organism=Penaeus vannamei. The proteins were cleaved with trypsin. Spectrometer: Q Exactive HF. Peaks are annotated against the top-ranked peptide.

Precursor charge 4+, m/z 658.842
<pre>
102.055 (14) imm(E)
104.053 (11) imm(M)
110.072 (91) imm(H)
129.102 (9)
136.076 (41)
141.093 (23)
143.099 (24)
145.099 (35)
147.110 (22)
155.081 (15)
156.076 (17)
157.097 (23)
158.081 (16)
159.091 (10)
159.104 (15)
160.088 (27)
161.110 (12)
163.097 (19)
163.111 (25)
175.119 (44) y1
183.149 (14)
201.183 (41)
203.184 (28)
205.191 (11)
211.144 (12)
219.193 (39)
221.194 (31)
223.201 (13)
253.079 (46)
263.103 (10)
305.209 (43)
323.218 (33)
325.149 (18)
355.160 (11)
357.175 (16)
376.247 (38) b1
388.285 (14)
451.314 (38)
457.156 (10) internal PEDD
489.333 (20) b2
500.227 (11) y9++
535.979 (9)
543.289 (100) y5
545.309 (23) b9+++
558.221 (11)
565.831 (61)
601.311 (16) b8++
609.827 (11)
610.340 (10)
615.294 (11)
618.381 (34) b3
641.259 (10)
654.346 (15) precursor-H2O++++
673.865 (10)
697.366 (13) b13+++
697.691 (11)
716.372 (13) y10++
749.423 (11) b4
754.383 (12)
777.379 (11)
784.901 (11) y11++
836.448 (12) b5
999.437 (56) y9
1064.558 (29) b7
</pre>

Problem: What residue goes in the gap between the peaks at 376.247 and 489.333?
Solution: The gap comes to 113.086. The residue that fits is leucine or isoleucine (L/I), residue mass 113.084.

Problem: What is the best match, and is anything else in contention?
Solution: [iTRAQ8plex]-AIEMSLDHK[iTRAQ8plex]PEDDPEAAR [99%]

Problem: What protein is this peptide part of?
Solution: protein-serine/threonine phosphatase (C7M84_001877, A0A423TSF8), residues 43 to 60.

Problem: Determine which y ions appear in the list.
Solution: y1, y5, y9, y10 and y11.

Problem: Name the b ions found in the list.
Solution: b1, b2, b3, b4, b5, b7, b8, b9 and b13.